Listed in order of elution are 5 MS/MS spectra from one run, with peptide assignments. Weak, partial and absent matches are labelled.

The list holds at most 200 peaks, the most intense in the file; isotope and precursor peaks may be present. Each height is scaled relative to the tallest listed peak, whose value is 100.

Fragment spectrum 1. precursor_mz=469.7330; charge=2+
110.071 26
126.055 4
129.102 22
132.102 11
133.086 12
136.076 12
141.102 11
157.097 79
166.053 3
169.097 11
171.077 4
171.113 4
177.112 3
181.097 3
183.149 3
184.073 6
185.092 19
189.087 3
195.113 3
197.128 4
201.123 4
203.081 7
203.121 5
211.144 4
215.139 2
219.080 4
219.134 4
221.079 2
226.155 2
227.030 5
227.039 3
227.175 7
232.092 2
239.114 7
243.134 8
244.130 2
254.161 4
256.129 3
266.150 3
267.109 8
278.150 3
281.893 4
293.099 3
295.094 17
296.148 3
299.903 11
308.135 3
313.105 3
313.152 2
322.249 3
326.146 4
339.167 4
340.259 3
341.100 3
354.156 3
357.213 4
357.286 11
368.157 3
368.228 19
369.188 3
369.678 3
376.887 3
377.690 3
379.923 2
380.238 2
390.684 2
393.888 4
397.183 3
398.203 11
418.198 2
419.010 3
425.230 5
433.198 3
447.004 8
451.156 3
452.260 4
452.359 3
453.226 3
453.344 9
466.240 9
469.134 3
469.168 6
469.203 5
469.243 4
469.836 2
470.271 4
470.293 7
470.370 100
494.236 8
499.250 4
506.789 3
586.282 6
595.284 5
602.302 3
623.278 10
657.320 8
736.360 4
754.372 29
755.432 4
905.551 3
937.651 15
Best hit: SPPASTHEL - 98%
Bond coverage: 6 of 8 | From protein: Poly(rC)-binding protein 3 (PCBP3, P57721) | Measured neutral mass: 937.451 Da | Order not fixed by the main ion series: S1-P2, H7-E8
Peaks accounted for: 132.102 -> y1 +L, 398.203 -> y3 +HE, 499.250 -> y4 +T, 586.282 -> y5 +S, 657.320 -> y6 +A, 754.372 -> y7 +P, 377.690 -> y7^2, 185.092 -> b2 +SP, 243.134 -> y2-H2O, 736.360 -> y7-H2O, 157.097 -> a2, 256.129 -> int(PAS), 266.150 -> int(PPA), 308.135 -> int(STH-H2O), 326.146 -> int(STH), 368.157 -> int(THE), 397.183 -> int(ASTH), 494.236 -> int(PASTH), 623.278 -> int(PASTHE), 110.071 -> imm H

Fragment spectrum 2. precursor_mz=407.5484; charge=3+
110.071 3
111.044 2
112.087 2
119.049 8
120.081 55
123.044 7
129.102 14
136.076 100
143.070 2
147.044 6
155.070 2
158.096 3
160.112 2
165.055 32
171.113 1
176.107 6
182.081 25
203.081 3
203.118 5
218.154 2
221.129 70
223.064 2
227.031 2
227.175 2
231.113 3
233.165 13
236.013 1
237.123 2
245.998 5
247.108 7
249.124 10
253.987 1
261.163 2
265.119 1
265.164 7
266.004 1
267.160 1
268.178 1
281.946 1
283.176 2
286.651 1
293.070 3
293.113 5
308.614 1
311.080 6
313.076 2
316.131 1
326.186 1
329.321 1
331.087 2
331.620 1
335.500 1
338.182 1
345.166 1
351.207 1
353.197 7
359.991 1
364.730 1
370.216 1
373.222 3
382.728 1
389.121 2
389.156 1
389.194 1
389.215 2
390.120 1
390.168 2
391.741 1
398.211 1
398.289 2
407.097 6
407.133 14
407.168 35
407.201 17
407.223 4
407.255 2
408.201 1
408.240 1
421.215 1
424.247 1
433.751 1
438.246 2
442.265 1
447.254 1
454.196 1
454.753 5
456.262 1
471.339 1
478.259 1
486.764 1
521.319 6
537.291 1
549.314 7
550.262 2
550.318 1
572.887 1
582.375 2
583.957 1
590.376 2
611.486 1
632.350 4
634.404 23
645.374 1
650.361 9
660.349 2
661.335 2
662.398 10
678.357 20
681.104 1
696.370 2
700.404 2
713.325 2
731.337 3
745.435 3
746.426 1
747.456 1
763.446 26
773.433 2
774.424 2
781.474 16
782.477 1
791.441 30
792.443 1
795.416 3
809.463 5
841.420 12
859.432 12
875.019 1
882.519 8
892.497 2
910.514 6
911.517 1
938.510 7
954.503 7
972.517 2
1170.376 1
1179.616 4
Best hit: TFLKRTYEY - 98%
Bond coverage: 6 of 8 | From protein: Trafficking protein particle complex subunit 13 (TRAPPC13, A5PLN9) | Measured neutral mass: 1219.623 Da | Order not fixed by the main ion series: T1-F2, R5-T6
Peaks accounted for: 182.081 -> y1 +Y, 731.337 -> y5, 859.432 -> y6 +K, 972.517 -> y7 +L, 486.764 -> y7^2, 249.124 -> b2 +TF, 747.456 -> b6, 910.514 -> b7 +Y, 293.113 -> y2-H2O, 713.325 -> y5-H2O, 841.420 -> y6-H2O, 421.215 -> y6-H2O^2, 954.503 -> y7-H2O, 231.113 -> b2-H2O, 892.497 -> b7-H2O, 221.129 -> a2, 882.519 -> a7, 233.165 -> int(FL-CO), 237.123 -> int(TY-CO), 247.108 -> int(TY-H2O), 261.163 -> int(FL), 265.119 -> int(TY), 398.289 -> int(LKR), 549.314 -> int(KRTY), 550.262 -> int(RTYE), 112.087 -> imm R-NH3, 120.081 -> imm F, 136.076 -> imm Y, 550.318 -> int(KRTY) isotope, 911.517 -> b7 isotope

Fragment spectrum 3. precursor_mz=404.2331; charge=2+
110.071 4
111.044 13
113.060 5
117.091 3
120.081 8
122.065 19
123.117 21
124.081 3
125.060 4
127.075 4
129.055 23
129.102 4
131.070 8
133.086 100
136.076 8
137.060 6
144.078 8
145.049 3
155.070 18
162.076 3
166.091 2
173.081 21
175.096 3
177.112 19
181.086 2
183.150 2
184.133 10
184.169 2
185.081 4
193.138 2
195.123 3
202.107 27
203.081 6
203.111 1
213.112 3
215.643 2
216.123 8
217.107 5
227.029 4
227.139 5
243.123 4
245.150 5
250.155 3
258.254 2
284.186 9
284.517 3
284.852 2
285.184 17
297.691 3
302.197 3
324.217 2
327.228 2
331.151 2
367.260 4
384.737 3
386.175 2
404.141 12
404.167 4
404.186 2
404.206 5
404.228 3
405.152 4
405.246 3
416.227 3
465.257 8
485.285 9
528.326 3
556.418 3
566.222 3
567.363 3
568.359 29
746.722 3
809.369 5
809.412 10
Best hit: no confident match
Measured neutral mass: 806.452 Da

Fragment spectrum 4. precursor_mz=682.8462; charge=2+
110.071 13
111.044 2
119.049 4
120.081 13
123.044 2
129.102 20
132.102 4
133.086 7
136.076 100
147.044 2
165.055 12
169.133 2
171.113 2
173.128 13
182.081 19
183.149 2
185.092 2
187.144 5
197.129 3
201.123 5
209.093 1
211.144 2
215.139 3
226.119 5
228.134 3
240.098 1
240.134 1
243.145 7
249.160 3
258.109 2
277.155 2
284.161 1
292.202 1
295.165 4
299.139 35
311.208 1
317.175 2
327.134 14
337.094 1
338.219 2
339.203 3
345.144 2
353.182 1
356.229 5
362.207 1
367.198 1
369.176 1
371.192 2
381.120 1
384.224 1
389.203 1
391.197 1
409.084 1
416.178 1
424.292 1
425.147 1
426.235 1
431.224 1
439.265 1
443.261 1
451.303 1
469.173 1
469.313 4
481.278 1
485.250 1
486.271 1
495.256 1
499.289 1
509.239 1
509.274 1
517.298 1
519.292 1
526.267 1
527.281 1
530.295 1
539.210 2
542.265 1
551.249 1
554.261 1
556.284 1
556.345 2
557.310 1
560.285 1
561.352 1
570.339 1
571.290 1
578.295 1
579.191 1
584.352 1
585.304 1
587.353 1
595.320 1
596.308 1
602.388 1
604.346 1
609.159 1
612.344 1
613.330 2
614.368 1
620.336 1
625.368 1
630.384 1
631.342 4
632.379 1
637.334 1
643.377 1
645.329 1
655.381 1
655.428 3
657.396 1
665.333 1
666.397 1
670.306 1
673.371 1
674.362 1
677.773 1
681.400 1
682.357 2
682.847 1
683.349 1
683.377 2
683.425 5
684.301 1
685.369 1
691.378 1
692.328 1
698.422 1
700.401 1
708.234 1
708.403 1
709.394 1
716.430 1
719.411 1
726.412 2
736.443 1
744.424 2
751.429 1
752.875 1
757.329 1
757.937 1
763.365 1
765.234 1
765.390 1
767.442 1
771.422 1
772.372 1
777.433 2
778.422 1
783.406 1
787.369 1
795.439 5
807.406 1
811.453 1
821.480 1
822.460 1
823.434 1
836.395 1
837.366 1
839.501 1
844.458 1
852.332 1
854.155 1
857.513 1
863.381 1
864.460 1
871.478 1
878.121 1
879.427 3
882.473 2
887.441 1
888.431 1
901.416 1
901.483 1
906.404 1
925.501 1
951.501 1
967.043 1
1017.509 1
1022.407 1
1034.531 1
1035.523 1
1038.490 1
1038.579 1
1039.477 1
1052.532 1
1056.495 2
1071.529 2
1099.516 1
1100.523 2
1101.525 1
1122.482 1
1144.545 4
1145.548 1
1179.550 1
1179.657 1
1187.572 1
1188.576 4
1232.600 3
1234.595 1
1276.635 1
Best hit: unidentified
Measured neutral mass: 1363.678 Da

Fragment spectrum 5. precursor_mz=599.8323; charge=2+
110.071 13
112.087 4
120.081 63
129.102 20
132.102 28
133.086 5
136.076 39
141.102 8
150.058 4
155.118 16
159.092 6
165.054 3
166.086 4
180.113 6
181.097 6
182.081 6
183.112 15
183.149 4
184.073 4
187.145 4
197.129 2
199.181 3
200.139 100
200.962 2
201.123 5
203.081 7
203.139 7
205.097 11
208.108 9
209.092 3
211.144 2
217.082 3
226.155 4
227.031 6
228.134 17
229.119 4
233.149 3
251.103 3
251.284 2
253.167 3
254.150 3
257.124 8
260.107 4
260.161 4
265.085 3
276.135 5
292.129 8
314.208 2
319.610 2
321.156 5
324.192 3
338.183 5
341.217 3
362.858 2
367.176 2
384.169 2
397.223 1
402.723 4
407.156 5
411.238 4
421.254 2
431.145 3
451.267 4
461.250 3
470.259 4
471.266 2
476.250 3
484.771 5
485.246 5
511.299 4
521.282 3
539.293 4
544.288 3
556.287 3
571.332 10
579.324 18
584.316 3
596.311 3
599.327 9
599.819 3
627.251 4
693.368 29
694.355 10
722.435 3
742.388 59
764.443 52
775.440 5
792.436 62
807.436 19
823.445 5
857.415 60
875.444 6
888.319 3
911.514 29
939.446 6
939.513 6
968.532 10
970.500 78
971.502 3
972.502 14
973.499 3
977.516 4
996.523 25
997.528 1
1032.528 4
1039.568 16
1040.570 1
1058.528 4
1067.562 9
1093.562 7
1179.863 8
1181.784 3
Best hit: RPPTSPGVFGAL - 90%
Bond coverage: 6 of 11 | From protein: Lysine-specific demethylase PHF2 (PHF2, O75151) | Measured neutral mass: 1197.650 Da | Order not fixed by the main ion series: R1-S5, P6-G7
Peaks accounted for: 132.102 -> y1 +L, 203.139 -> y2 +A, 260.161 -> y3 +G, 539.293 -> b5, 693.368 -> b7 +PG, 792.436 -> b8 +V, 939.513 -> b9 +F, 470.259 -> b9^2, 996.523 -> b10 +G, 1067.562 -> b11 +A, 521.282 -> b5-H2O, 338.183 -> b7-H2O^2, 461.250 -> b9-H2O^2, 511.299 -> a5, 764.443 -> a8, 911.514 -> a9, 968.532 -> a10, 1039.568 -> a11, 254.150 -> int(PGV), 276.135 -> int(FGA), 112.087 -> imm R-NH3, 120.081 -> imm F, 997.528 -> b10 isotope, 1040.570 -> a11 isotope
Further peaks fit a co-eluting peptide: NILDYQLRY (2+), giving 182.081 -> y1, 228.134 -> b2, 341.217 -> b3, 451.267 -> y3, 579.324 -> y4, 742.388 -> y5, 857.415 -> y6, 970.500 -> y7

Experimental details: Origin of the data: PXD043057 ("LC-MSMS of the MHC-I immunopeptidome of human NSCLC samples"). Sample species: Homo sapiens. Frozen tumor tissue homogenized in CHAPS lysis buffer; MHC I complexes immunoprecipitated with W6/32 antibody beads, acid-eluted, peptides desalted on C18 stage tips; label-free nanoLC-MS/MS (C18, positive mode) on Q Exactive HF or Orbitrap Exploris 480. Sample details: material: lung tumor tissue; clinical group: non-small cell lung carcinoma; extract: MHC class I immunoprecipitation (W6/32), eluted peptides. Enzyme field: none; sample not digested.